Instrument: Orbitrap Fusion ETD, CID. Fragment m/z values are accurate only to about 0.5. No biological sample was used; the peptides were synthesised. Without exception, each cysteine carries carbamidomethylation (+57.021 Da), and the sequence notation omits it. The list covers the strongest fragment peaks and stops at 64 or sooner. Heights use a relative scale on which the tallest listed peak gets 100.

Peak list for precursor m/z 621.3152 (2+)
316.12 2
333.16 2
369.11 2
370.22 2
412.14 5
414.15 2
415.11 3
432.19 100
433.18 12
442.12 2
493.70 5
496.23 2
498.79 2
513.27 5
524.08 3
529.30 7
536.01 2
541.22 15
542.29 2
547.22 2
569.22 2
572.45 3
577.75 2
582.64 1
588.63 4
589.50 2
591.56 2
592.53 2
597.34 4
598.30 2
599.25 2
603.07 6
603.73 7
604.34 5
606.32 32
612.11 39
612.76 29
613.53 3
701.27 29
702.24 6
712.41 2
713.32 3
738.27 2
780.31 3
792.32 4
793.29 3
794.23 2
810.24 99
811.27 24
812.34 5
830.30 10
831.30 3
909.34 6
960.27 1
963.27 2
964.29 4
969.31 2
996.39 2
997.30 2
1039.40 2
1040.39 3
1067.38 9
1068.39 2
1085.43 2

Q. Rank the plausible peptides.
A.
1) SPAREPGDVSAR	secure, 99%

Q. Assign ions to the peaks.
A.
333.16,y_3
412.14,b_4
414.15,y_4-H2O
415.11,y_4-NH3
432.19,y_4
433.18,y_4 13C
493.70,y_9++
513.27,a_5
524.08,b_5-NH3
541.22,b_5
542.29,b_5 13C
547.22,y_5
604.34,y_6
612.11,p-H2O++
701.27,y_7
702.24,y_7 13C
792.32,b_8-H2O
810.24,b_8
811.27,b_8 13C
830.30,y_8
831.30,y_8 13C
909.34,b_9
996.39,b_10
997.30,b_10 13C
1040.39,y_10-NH3
1067.38,b_11
1068.39,b_11 13C